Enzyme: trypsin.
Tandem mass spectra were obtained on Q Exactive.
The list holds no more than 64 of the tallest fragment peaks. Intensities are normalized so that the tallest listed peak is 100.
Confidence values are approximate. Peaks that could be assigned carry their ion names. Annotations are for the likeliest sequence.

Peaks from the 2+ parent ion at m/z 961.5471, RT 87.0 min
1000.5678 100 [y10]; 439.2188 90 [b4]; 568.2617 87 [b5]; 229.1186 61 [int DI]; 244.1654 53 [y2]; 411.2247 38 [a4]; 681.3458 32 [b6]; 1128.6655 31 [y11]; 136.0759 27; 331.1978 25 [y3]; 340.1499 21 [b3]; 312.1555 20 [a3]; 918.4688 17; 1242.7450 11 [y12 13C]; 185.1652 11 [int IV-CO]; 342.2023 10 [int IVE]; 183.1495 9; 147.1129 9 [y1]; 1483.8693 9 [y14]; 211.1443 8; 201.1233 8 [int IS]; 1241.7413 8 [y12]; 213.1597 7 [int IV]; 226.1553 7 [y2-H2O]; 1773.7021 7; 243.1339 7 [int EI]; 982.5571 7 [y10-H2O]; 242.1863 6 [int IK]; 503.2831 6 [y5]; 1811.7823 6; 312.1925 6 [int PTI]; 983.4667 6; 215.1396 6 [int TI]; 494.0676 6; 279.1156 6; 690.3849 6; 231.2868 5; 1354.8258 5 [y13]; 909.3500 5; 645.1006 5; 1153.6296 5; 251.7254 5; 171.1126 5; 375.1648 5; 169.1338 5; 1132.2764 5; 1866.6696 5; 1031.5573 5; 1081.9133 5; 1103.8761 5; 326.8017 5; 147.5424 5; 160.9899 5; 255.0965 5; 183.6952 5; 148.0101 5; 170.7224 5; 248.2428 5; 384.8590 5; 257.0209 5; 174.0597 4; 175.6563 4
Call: (pyro)-QDIVEIIKPTISVTASPK 0.99
Molecular formula: C87H148N20O28; Calculated mass: 1921.0772 Da; Backbone bonds with an ion: 10 of 17; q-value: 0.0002; Measured neutral mass: 1921.080 Da; Order not shown by the fragments: Q1-I3, P9-V13, T14-A15